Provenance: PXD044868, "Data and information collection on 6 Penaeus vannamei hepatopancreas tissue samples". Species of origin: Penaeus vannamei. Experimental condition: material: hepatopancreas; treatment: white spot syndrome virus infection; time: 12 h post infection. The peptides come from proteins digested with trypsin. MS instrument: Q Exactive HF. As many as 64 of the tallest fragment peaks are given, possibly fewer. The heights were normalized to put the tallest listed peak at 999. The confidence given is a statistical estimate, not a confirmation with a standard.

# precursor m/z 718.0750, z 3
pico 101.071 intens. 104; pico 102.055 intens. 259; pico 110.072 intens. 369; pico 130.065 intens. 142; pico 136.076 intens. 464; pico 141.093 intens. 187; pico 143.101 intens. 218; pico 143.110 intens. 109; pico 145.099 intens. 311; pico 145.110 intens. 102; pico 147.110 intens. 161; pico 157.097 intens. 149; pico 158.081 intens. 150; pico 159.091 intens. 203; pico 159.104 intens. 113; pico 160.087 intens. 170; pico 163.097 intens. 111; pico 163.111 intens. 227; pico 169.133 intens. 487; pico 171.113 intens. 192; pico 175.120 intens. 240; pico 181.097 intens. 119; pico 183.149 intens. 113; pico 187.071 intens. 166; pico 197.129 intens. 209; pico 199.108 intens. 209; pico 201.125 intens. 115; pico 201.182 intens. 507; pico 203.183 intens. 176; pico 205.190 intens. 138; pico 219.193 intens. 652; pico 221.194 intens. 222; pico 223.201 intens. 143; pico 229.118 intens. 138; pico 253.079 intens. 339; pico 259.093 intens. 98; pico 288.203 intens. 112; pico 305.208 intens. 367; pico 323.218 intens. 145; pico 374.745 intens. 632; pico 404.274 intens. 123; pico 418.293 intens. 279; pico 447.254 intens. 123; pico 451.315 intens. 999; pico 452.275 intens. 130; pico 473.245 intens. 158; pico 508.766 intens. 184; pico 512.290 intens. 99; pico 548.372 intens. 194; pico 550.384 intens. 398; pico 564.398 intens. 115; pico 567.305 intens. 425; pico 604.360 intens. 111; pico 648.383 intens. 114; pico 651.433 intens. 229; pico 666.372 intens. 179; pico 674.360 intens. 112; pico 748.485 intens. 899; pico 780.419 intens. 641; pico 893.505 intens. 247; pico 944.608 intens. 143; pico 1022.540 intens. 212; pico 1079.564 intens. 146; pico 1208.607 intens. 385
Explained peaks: 102.055 = imm. E, 374.745 = y4++, 451.315 = y1, 452.275 = b1, 550.384 = y2, 567.305 = b2, 651.433 = y3, 666.372 = b3, 748.485 = y4, 780.419 = b4, 893.505 = b5, 944.608 = y6, 1022.540 = b6, 1079.564 = b7, 1208.607 = b8
Candidates:
  [iTRAQ8plex]-FDVNIEGEPVPTVK[iTRAQ8plex], probability 99%
Modifications: an iTRAQ 8-plex tag on the N-terminus and an iTRAQ 8-plex tag on K14; Formula: C84[13C]14H158N22[15N]2O29; Calculated mass: 2151.2037 Da; Precursor error: -0.2 ppm; Cleavages seen: 12 of 13; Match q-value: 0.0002; Organism: Penaeus vannamei; Residues whose order the peaks leave open: P9-V10